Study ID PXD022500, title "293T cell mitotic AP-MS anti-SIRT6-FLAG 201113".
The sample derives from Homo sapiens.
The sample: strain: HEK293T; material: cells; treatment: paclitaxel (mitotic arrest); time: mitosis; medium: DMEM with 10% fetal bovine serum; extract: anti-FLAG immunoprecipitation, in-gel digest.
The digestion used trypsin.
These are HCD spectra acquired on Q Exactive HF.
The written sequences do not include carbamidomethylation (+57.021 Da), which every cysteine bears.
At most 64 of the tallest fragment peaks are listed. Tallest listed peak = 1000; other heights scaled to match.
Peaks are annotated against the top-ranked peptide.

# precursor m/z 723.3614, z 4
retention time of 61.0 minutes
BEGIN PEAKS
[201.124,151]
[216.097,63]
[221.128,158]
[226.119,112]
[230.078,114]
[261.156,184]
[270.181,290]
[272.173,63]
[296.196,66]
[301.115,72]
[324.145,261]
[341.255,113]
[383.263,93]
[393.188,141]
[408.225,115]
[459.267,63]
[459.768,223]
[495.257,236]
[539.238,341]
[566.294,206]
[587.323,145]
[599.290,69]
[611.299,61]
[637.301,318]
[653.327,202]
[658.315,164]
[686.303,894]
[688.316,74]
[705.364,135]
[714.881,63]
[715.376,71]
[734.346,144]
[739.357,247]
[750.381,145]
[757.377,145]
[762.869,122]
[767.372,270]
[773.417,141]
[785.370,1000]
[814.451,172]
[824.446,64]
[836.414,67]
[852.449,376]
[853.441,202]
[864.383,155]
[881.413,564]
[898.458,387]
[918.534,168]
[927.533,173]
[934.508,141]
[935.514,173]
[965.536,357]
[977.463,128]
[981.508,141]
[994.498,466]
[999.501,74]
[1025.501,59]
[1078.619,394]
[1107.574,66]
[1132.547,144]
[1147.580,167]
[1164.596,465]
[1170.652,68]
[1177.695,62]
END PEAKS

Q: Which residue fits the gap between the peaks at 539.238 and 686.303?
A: It works out to 147.065, which fits phenylalanine (F) (residue mass 147.068).

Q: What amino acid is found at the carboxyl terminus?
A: The residue is lysine (K).

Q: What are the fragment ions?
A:
- y2 +NK, 261.156
- y3 +F, 408.225
- y4 +S, 495.257
- y5 +A, 566.294
- y6 +S, 653.327
- y7 +N, 767.372
- y8 +N, 881.413
- y9 +L, 994.498
- y10 +I, 1107.574
- y11 +G, 1164.596
- b2 +HW, 324.145
- b4 +TN, 539.238
- b5 +F, 686.303
- b6 +V, 785.370
- b6^2, 393.188
- b7 +I, 898.458
- b8 +T, 999.501
- y8-NH3, 864.383
- y9-NH3, 977.463
- y11-NH3, 1147.580
- a5, 658.315
- a6, 757.377
- int TN, 216.097
- int ND, 230.078
- int AND, 301.115

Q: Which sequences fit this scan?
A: HWTNFVITENANDAIGILNNSASFNK
Estimated probability: 99%